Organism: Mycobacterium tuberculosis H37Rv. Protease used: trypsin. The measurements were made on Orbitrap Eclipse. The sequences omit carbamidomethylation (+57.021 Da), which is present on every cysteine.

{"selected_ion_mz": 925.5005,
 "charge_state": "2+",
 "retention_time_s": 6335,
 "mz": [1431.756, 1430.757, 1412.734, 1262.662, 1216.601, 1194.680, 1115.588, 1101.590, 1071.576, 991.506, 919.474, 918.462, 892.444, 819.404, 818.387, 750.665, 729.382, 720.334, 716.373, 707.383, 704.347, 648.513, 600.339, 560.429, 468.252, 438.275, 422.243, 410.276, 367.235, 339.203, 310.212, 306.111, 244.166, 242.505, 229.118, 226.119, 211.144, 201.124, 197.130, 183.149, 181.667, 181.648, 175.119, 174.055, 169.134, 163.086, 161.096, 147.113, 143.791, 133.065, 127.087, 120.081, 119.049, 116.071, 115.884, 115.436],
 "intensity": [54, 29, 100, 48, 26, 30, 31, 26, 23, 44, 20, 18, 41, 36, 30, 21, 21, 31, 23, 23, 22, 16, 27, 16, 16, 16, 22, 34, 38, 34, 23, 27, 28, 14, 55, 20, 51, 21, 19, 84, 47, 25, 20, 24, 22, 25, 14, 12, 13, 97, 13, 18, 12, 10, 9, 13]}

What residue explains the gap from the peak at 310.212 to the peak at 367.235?
The peaks are 57.023 apart, matching glycine (G) with residue mass 57.021.

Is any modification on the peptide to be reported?
The answer is no.

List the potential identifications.
PIVGAPVDALVNLADEEK 99%

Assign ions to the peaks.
[(147.113, "y_1"), (704.347, "y_6"), (818.387, "y_7"), (1101.590, "y_10"), (1216.601, "y_11"), (1412.734, "y_13"), (211.144, "b_2"), (310.212, "b_3"), (367.235, "b_4"), (438.275, "b_5"), (183.149, "a_2"), (410.276, "a_5"), (226.119, "int(GAP)")]